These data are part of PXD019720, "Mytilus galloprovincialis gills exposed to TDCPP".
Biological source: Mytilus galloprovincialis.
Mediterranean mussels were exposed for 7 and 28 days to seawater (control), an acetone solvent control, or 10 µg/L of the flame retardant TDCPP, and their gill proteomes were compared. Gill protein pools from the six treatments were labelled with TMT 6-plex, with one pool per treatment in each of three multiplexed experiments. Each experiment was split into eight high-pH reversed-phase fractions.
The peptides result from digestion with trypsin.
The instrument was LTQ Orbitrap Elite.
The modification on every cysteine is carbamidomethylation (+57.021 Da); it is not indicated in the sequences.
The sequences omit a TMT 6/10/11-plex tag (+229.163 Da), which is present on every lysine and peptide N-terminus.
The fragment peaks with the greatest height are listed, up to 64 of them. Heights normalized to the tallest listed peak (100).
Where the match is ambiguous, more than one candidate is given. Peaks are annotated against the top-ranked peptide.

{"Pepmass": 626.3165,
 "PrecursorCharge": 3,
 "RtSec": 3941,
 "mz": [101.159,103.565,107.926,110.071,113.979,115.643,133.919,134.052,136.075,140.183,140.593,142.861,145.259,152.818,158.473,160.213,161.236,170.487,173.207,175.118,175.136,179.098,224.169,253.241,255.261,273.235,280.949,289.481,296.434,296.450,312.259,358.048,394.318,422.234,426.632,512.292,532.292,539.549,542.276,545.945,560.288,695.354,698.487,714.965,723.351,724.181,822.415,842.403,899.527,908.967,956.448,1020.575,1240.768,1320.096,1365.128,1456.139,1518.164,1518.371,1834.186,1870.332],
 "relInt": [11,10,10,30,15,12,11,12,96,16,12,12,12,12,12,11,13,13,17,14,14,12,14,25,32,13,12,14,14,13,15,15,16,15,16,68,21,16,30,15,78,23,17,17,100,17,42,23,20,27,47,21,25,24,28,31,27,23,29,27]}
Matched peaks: {"y(1) +R": 175.118, "y(4) +HSI": 512.292, "y(7) +NTD": 842.403, "y(8) +N": 956.448, "b(3) +DNT": 560.288, "b(4) +Y": 723.351, "b(5) +V": 822.415, "b(3)-H2O": 542.276, "a(3)": 532.292, "a(4)": 695.354, "imm. H": 110.071, "imm. Y": 136.075}
Best candidate: DNTYVVNNTDHSIR
Posterior probability: 99%
Next best: none
Monoisotopic mass: 1875.9278 Da; Error: -0.1 ppm; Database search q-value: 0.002; Source protein: Uncharacterized protein (MGAL_10B007170, A0A8B6D801); Position in protein: 27-40; Protein's organism: Mytilus galloprovincialis